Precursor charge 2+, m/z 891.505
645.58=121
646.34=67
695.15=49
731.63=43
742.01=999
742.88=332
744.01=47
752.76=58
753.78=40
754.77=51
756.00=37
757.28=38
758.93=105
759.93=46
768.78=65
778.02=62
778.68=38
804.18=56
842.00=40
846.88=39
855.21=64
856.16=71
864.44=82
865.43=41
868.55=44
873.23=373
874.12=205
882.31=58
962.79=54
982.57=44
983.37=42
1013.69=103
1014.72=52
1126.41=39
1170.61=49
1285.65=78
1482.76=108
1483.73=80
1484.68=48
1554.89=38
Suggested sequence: VKGPN[Deamidated]GTLEQTLSPLVK
Match confidence: leaning
Not ruled out: none close
Neutral mass: 1780.995 Da
Fragment annotation: y15 at 1554.89; y15^2+ at 778.02; y8-NH3 at 868.55

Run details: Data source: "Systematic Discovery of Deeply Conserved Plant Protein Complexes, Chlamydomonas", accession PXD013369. The sample was taken from Chlamydomonas reinhardtii. Cleaved with trypsin. Fragments were measured at unit resolution, so match them within 0.5 m/z.